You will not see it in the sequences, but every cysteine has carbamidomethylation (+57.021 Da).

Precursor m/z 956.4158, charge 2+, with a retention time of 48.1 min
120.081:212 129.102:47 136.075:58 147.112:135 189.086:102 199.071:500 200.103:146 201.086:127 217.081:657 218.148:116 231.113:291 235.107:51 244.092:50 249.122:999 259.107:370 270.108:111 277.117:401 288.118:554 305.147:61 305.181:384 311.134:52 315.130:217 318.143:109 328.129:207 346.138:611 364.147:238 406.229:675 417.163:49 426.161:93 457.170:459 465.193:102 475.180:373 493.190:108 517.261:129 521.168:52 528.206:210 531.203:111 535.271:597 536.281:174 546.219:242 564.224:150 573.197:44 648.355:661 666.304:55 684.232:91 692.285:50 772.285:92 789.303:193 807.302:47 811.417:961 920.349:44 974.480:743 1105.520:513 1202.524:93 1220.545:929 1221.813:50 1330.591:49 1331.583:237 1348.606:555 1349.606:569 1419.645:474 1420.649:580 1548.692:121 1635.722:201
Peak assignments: {"y1 +K": 147.112, "y2 +A": 218.148, "y3 +S": 305.181, "y4 +T": 406.229, "y5 +E": 535.271, "y6 +L": 648.355, "y7 +Y": 811.417, "y8 +Y": 974.480, "y9 +M": 1105.520, "y10 +D": 1220.545, "y11 +Q": 1348.606, "y12 +A": 1419.645, "y13 +E": 1548.692, "y14 +S": 1635.722, "b2 +EF": 277.117, "b3 +S": 364.147, "b4 +E": 493.190, "b5 +A": 564.224, "b6 +Q": 692.285, "y1-H2O": 129.102, "y5-H2O": 517.261, "y10-H2O": 1202.524, "y11-H2O": 1330.591, "y11-NH3": 1331.583, "b2-H2O": 259.107, "b3-H2O": 346.138, "b4-H2O": 475.180, "b5-H2O": 546.219, "b7-H2O": 789.303, "b8-H2O": 920.349, "a2": 249.122, "a4": 465.193, "TS internal": 189.086, "SE-H2O internal": 199.071, "AQ internal": 200.103, "EA internal": 201.086, "SE internal": 217.081, "FS internal": 235.107, "QD internal": 244.092, "SEA-H2O internal": 270.108, "SEA internal": 288.118, "AQD internal": 315.130, "DMYY internal": 573.197, "imm. F": 120.081, "imm. Y": 136.075, "y11 iso1": 1349.606, "y12 iso1": 1420.649}
Assignment: EFSEAQDMYYLETSAK
Probability: 0.99
Next best: nothing close
PTMs: none
Molecular formula: C84H122N18O31S
Precursor error: -3.8 ppm
Protein's organism: Homo sapiens
Measured neutral mass: 1910.817 Da
Stretches of unproven order: E1-F2

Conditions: Sample organism: Homo sapiens. How were the ions fragmented? By HCD.